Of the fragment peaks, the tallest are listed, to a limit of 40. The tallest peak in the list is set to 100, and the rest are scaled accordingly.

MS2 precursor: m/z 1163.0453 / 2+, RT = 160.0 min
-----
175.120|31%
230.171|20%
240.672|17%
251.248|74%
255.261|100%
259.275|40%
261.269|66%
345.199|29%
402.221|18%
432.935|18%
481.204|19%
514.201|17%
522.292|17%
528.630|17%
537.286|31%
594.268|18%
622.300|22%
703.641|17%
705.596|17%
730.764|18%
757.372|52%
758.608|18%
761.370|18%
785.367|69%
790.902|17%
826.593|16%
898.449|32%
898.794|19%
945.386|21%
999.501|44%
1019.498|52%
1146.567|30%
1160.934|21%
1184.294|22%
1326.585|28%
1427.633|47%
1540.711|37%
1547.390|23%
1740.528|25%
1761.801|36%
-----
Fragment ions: 175.120: y1; 230.171: tag ion; 345.199: b1; 402.221: b2; 537.286: a3; 594.268: y5; 622.300: b4; 757.372: a5; 785.367: b5; 898.449: b6; 999.501: b7; 1019.498: y9; 1146.567: b8; 1326.585: y11; 1427.633: y12; 1540.711: y13
Suggested sequence: (tmt)-DGYGYLTFC(cam)PTNLGTTC(cam)R
Estimated confidence: 99%
Modified residues: a TMT 6/10/11-plex tag on the N-terminus, carbamidomethylation on C9 and carbamidomethylation on C17; Molecular formula: C98[13C]4H154N25[15N]O32S2; Theoretical neutral mass: 2324.0768 Da; Precursor mass error: -0.3 ppm; Share of listed intensity explained: 45%; Bond coverage: 10 of 17; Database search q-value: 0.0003; Protein match: Arginine kinase (MGAL_10B039074, A0A8B6G3L2); Location: 279-296; Neutral mass: 2324.076 Da

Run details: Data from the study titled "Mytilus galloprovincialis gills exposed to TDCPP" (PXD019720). Sample organism: Mytilus galloprovincialis. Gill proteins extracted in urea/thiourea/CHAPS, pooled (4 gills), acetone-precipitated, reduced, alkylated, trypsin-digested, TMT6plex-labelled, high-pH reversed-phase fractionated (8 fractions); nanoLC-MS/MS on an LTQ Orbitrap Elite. Experimental condition: run type: fraction series; material: gills; mixed conditions: control, solvent control (acetone) and TDCPP 10 µg/L at 7 and 28 days; extract: high pH reversed-phase peptide fraction; fraction: fraction 6. Proteins were cut into peptides with trypsin. Analysis was carried out on LTQ Orbitrap Elite.